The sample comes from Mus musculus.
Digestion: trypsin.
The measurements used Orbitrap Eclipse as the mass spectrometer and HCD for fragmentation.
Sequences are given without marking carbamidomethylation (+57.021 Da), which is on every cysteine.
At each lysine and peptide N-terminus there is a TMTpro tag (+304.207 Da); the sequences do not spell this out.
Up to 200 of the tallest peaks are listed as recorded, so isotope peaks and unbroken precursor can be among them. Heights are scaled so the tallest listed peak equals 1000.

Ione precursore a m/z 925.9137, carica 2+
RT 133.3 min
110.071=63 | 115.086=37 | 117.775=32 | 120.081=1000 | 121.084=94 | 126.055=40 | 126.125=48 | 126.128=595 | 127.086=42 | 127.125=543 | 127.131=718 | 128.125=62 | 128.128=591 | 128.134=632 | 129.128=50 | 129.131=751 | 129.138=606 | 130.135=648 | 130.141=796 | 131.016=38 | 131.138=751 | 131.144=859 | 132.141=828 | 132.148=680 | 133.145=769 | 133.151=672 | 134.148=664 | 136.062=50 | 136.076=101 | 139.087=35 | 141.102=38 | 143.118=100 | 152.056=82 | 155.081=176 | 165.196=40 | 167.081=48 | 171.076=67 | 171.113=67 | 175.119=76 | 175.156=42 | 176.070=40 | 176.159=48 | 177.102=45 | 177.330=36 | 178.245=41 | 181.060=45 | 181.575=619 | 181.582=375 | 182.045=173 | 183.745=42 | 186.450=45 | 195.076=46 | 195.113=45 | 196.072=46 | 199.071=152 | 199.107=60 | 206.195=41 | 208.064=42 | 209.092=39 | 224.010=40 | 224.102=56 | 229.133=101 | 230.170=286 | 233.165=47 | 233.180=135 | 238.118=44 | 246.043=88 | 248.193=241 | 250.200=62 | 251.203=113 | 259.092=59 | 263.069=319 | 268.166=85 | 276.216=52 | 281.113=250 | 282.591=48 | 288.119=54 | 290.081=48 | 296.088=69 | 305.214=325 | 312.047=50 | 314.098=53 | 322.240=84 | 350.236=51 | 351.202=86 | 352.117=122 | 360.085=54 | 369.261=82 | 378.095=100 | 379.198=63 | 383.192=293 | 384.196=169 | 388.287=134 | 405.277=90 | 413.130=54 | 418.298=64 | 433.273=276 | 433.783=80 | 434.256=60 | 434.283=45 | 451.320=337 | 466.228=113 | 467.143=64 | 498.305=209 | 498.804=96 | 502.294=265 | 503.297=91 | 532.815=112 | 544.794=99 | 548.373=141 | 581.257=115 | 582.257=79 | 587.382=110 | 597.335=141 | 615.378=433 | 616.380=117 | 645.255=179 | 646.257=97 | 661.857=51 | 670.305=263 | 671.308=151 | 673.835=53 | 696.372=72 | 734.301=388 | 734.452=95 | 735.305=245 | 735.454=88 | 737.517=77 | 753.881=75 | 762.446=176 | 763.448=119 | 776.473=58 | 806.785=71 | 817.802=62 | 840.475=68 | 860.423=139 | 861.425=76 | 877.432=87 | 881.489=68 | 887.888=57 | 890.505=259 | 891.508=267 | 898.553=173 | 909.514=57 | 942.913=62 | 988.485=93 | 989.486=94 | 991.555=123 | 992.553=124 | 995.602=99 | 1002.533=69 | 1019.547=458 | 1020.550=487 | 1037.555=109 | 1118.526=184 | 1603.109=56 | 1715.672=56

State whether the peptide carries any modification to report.
Yes, as follows: phosphorylation on S2 and oxidation on M11.

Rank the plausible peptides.
- QS[Phospho]LFQEPGLDM[Oxidation]DA (confidence 99%)

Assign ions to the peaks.
352.117 [y(3)] | 467.143 [y(4)] | 734.301 [y(7)] | 433.273 [b(1)] | 860.423 [b(4)] | 988.485 [b(5)] | 288.119 [y(3)-CH4SO] | 670.305 [y(7)-CH4SO] | 502.294 [b(2)-H3PO4] | 615.378 [b(3)-H3PO4] | 762.446 [b(4)-H3PO4] | 890.505 [b(5)-H3PO4] | 1019.547 [b(6)-H3PO4] | 405.277 [a(1)] | 268.166 [internal-PGL] | 378.095 [internal-DM[Oxidation]D] | 383.192 [internal-PGLD] | 645.255 [internal-PGLDM[Oxidation]D] | 120.081 [immonium F] | 305.214 [intact tag] | 126.125 [tag reporter] | 126.128 [tag reporter] | 127.125 [tag reporter] | 127.131 [tag reporter] | 128.125 [tag reporter] | 128.128 [tag reporter] | 128.134 [tag reporter] | 129.128 [tag reporter] | 129.131 [tag reporter] | 129.138 [tag reporter] | 130.135 [tag reporter] | 130.141 [tag reporter] | 131.138 [tag reporter] | 131.144 [tag reporter] | 132.141 [tag reporter] | 132.148 [tag reporter] | 133.145 [tag reporter] | 133.151 [tag reporter] | 134.148 [tag reporter] | 121.084 [immonium F 13C] | 384.196 [internal-PGLD 13C] | 503.297 [b(2)-H3PO4 13C] | 616.380 [b(3)-H3PO4 13C] | 646.257 [internal-PGLDM[Oxidation]D 13C] | 671.308 [y(7)-CH4SO 13C] | 735.305 [y(7) 13C] | 763.448 [b(4)-H3PO4 13C] | 861.425 [b(4) 13C] | 891.508 [b(5)-H3PO4 13C] | 989.486 [b(5) 13C] | 1020.550 [b(6)-H3PO4 13C]

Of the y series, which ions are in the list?
y3, y4 and y7.

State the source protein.
Differentially expressed in FDCP 8 (Def8, Q99J78), residues 436 to 448.